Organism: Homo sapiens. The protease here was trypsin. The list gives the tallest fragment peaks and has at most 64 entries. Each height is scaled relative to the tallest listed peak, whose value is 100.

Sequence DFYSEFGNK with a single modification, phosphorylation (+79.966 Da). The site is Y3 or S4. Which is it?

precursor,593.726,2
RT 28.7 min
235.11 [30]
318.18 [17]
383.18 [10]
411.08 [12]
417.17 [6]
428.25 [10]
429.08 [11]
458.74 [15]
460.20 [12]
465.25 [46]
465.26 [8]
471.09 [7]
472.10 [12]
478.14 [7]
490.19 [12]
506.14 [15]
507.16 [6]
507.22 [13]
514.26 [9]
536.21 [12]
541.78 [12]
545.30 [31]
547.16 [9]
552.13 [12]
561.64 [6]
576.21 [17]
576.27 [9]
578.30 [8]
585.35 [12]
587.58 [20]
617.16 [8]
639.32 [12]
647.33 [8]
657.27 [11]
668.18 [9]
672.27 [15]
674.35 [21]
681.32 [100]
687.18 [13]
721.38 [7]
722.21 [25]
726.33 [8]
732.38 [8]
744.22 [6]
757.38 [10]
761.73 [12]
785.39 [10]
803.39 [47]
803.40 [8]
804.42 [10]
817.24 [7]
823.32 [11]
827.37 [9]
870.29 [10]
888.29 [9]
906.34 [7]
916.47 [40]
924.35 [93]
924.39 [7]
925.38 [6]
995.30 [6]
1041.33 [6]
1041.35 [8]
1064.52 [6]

The residue carrying it is Y3: DFY[Phospho]SEFGNK. The signal assigned to b3 at 506.14 and y6 at 681.32 is compatible with Y3 and not with S4.

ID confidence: very high
What each peak is: a2 235.11 | y3 318.18 | y4 465.25 | a3 478.14 | b3 506.14 | y8²⁺ 536.21 | y5-H2O 576.27 | y6 681.32 | b5 722.21 | y7-H2O 906.34 | y7 924.35